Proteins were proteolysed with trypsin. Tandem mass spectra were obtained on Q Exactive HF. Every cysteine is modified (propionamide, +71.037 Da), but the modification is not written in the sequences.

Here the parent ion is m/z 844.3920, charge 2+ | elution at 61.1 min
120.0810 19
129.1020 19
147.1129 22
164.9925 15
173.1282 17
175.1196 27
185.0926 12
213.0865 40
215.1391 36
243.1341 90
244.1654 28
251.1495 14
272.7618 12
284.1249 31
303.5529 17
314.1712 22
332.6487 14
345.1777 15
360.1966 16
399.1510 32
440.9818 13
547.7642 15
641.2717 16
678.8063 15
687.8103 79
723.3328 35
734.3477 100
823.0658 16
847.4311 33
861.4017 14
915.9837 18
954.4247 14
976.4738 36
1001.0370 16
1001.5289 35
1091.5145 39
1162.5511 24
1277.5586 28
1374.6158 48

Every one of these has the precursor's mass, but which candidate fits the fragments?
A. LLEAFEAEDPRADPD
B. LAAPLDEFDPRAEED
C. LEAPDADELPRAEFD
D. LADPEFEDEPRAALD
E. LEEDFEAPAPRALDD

LEAPDADELPRAEFD, labeled C. Series b and y, matched ions: 0 for A, 0 for B, 11 for C, 1 for D and 2 for E.

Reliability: 0.98
Fragment assignments:
120.0810 → Imm-F
185.0926 → internal PD-CO
213.0865 → internal PD
215.1391 → a2
243.1341 → b2
284.1249 → internal APD
314.1712 → b3
399.1510 → internal PDAD
678.8063 → y12-H2O++
687.8103 → y12++
723.3328 → y13++
734.3477 → y6
847.4311 → y7
976.4738 → y8
1091.5145 → y9
1162.5511 → y10
1277.5586 → y11
1374.6158 → y12